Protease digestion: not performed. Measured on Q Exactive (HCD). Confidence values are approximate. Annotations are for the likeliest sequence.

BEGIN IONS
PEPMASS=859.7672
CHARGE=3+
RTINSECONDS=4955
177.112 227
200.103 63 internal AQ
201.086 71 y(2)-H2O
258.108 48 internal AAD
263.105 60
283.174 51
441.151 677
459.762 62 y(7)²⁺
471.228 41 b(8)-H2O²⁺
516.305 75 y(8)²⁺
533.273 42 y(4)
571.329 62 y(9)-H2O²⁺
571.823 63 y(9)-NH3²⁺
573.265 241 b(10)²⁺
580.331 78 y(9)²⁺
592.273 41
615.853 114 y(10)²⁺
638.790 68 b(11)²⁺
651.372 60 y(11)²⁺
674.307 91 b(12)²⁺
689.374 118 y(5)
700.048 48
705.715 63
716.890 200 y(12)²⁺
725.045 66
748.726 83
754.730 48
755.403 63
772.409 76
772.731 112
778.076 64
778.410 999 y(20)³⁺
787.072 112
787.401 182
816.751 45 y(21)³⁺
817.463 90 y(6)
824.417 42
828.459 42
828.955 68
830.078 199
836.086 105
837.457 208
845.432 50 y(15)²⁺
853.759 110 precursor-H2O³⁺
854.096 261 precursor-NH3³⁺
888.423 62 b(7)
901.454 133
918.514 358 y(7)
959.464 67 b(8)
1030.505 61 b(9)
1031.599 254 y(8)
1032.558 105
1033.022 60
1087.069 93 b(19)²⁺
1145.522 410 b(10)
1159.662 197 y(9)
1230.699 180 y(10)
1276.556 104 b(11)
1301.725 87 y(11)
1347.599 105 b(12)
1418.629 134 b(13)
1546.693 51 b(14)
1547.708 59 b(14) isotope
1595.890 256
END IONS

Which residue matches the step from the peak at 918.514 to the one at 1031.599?
Observed 113.085, residue mass 113.084, matched to leucine or isoleucine (L/I).

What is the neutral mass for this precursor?
First m/z − 1.00728, then × 3: 2576.280 Da.

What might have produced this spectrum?
EDLRSWTAADMAAQITKRKWEA, very high, 99%